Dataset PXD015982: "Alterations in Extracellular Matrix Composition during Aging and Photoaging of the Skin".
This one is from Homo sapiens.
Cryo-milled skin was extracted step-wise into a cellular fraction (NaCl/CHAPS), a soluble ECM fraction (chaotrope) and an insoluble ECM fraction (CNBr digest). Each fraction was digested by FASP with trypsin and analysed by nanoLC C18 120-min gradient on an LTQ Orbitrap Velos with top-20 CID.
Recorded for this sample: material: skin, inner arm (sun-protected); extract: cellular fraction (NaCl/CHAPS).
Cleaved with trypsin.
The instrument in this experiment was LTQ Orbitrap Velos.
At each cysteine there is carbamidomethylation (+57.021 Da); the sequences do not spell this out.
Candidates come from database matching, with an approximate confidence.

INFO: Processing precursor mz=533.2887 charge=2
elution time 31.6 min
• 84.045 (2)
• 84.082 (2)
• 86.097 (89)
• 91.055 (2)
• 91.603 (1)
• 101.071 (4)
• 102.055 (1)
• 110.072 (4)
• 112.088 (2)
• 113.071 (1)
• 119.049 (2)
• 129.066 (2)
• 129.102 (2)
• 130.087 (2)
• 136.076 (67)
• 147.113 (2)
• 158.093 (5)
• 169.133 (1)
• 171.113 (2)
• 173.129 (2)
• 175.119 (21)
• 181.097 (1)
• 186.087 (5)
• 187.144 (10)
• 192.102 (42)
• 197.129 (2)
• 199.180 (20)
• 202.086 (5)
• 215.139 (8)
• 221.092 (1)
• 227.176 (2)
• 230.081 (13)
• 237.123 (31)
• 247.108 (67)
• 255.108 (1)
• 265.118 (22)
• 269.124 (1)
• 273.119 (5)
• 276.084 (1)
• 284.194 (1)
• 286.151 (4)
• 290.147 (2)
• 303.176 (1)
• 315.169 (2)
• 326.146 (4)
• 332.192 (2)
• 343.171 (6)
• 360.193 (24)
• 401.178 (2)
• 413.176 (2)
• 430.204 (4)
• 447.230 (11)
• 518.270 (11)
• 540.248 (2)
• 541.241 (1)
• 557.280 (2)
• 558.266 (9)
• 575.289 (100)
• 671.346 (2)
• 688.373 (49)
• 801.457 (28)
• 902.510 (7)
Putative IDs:
#1 TYILSANQR (55%)
#2 TYISLANQR (15%)
#3 anything else (30%)
The order of two neighbouring residues is in doubt.
Measured neutral mass: 1064.563 Da
Ions assigned, taking the likeliest candidate:
- 175.119: y1
- 303.176: y2
- 575.289: y5
- 688.373: y6
- 801.457: y7
- 265.118: b2
- 158.093: y1-NH3
- 286.151: y2-NH3
- 557.280: y5-H2O
- 558.266: y5-NH3
- 671.346: y6-NH3
- 247.108: b2-H2O
- 360.193: b3-H2O
- 237.123: a2
- 186.087: internal-AN
- 199.180: internal-IL-CO
- 227.176: internal-IL
- 255.108: internal-SAN-H2O
- 273.119: internal-SAN
- 401.178: internal-SANQ
- 84.045: imm. Q-NH3
- 86.097: imm. L/I
- 101.071: imm. Q
- 112.088: imm. R-NH3
- 136.076: imm. Y